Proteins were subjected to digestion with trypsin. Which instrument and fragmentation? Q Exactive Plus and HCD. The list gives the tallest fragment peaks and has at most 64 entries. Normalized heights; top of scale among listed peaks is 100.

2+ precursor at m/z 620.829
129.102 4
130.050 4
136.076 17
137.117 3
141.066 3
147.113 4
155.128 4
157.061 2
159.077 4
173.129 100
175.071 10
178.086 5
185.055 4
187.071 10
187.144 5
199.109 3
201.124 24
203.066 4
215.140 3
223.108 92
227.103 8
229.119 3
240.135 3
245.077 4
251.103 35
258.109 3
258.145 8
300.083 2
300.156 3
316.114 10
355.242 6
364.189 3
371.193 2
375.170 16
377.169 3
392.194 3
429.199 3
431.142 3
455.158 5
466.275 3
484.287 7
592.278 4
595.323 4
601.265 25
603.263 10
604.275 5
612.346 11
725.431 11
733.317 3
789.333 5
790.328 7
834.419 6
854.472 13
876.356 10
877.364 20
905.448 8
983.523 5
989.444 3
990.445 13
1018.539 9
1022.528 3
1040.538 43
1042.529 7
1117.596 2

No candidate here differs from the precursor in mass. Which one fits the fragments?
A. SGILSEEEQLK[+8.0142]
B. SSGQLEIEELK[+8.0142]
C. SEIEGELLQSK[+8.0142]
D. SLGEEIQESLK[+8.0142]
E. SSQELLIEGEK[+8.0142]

The answer is D, SLGEEIQESLK[+8.0142]. How many b and y ions match? 3 for A, 2 for B, 2 for C, 10 for D and 2 for E.

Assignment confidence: very strong, 99%
Ions assigned: 155.128 is y(1) | 355.242 is y(3) | 484.287 is y(4) | 612.346 is y(5) | 725.431 is y(6) | 854.472 is y(7) | 983.523 is y(8) | 1040.538 is y(9) | 201.124 is b(2) | 258.145 is b(3) | 137.117 is y(1)-H2O | 466.275 is y(4)-H2O | 595.323 is y(5)-NH3 | 1022.528 is y(9)-H2O | 240.135 is b(3)-H2O | 173.129 is a(2) | 300.156 is LGE internal | 316.114 is GEE internal | 371.193 is EIQ internal | 429.199 is LGEE internal